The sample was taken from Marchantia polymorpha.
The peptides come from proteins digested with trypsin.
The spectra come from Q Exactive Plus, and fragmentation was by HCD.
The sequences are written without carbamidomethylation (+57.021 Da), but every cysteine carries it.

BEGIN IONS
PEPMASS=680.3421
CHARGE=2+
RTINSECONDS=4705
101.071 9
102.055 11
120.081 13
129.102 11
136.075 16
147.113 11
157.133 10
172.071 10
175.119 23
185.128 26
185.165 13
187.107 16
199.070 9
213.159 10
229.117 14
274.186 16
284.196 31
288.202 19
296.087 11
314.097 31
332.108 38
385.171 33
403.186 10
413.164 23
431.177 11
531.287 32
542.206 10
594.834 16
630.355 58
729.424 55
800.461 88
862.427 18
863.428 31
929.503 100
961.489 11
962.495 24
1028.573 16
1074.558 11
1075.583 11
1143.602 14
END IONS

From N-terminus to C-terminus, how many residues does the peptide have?
12 residues.

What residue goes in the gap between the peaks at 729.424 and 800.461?
The residue mass of alanine (A) is 71.037, which matches the gap of 71.037.

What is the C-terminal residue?
The residue is arginine (R).

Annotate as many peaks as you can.
175.119 [y1] | 288.202 [y2] | 531.287 [y4] | 630.355 [y5] | 729.424 [y6] | 800.461 [y7] | 929.503 [y8] | 1028.573 [y9] | 1143.602 [y10] | 332.108 [b3] | 431.177 [b4] | 199.070 [b2-18] | 314.097 [b3-18] | 413.164 [b4-18] | 542.206 [b5-18] | 102.055 [a1] | 229.117 [VE internal]

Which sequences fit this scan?
ESDVEAVVNEIR
Certainty: 99%

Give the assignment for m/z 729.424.
m/z 729.424, ion y6, the last 6 residues (VVNEIR), charge 1+.

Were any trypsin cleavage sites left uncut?
Zero.